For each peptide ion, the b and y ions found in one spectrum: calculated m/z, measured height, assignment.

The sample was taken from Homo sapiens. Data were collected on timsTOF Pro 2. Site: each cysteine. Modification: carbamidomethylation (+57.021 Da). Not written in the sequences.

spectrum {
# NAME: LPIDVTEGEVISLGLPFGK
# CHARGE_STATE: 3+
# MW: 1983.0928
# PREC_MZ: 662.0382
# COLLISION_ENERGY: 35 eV
351.2027 (41) y3+
366.2262 (90) y7++
439.2551 (59) b4+
448.2554 (45) y4+
538.3235 (45) b5+
561.3395 (29) y5+
618.3610 (77) y6+
639.3712 (53) b6+
731.4451 (28) y7+
768.4138 (81) b7+
818.4771 (100) y8+
825.4352 (26) b8+
931.5612 (71) y9+
954.4778 (72) b9+
1030.6295 (33) y10+
1053.5463 (57) b10+
1166.6304 (31) b11+
}

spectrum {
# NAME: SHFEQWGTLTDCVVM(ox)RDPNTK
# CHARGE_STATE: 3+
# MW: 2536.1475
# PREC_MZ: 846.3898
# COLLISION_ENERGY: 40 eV
181.6053 (6) y3++
372.1666 (100) b3+
459.2562 (69) y4+
501.2092 (60) b4+
618.2972 (53) y10++
629.2678 (71) b5+
726.3345 (62) y12++
730.3842 (7) y6+
815.3471 (18) b6+
861.9111 (61) y15++
872.3686 (81) b7+
877.4196 (27) y7+
954.9507 (62) y16++
973.4163 (42) b8+
976.4880 (47) y8+
1018.9800 (51) y17++
1039.9565 (47) b17++
1083.5013 (51) y18++
1088.4829 (36) b18++
1157.0355 (38) y19++
1302.5750 (8) b11+
}

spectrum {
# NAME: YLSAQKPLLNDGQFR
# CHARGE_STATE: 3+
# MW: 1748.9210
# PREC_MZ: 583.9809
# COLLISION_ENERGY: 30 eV
277.1547 (39) b2+
322.1874 (90) y2+
364.1867 (67) b3+
425.2143 (8) y7++
507.2674 (79) y4+
563.2824 (48) b5+
594.3302 (98) y10++
622.2944 (69) y5+
658.3595 (69) y11++
691.3774 (22) b6+
693.8781 (90) y12++
736.3373 (51) y6+
737.3940 (100) y13++
793.9361 (81) y14++
849.4213 (20) y7+
901.5142 (28) b8+
962.5054 (28) y8+
1059.5582 (62) y9+
1187.6531 (65) y10+
1315.7117 (17) y11+
}

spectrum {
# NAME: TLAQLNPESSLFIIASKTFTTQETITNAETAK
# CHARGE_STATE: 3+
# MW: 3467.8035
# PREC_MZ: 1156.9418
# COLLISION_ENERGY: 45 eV
286.1761 (75) b3+
414.2347 (100) b4+
527.3188 (71) b5+
641.3617 (85) b6+
653.8279 (93) y12++
734.3679 (65) y7+
935.9733 (83) y17++
948.4996 (66) y9+
954.4891 (10) b9+
971.4918 (57) y18++
1028.0338 (72) y19++
1077.5422 (68) y10+
1084.5759 (81) y20++
1158.1101 (57) y21++
1301.6736 (85) b12+
1368.2288 (58) b25++
1414.7318 (11) y26++
1471.7533 (65) y27++
1528.2953 (49) y28++
1627.8431 (10) y30++
}